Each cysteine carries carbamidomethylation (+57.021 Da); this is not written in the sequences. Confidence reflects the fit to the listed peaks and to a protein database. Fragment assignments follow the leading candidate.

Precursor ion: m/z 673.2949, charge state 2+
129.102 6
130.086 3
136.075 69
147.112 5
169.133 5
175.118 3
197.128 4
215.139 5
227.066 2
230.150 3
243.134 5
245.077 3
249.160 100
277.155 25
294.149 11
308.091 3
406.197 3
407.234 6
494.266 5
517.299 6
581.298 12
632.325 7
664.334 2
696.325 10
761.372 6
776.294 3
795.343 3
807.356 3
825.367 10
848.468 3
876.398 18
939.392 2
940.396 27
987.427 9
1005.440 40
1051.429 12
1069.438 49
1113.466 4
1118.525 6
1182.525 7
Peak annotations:
147.112	y1+ +K
294.149	y2+ +M(+15.99)
407.234	y3+ +L
494.266	y4+ +S
581.298	y5+ +S
696.325	y6+ +D
825.367	y7+ +E
940.396	y8+ +D
1069.438	y9+ +E
1182.525	y10+ +L
277.155	b2+ +YL
406.197	b3+ +E
129.102	y1-H2O+
130.086	y1-NH3+
230.150	y2-CH4SO+
517.299	y5-CH4SO+
632.325	y6-CH4SO+
761.372	y7-CH4SO+
807.356	y7-H2O+
876.398	y8-CH4SO+
1005.440	y9-CH4SO+
1051.429	y9-H2O+
1118.525	y10-CH4SO+
249.160	a2+
215.139	int LE-CO
227.066	int ED-H2O
243.134	int LE
245.077	int ED
136.075	Y immonium
Suggested sequence: YLEDEDSSLM(+15.99)K
Conf.: 99%
Other candidates: n/a
PTMs: oxidation on M10
Formula: C56H88N12O24S
Calculated monoisotopic mass: 1344.5755 Da
Intensity explained: 92%
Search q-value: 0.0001
Protein: Uncharacterized protein (KIW84_032378, A0A9D5AWI5)
Protein positions: 8-18
Species: Pisum sativum
Measured neutral mass: 1344.575 Da

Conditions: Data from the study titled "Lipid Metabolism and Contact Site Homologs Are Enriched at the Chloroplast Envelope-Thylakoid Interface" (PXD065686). Sampled organism(s): Lathyrus oleraceus. Experimental condition: material: chloroplast membrane fraction; extract: sucrose gradient membrane fraction, in-gel tryptic digest. Proteins were subjected to digestion with trypsin. Measured on Orbitrap Eclipse.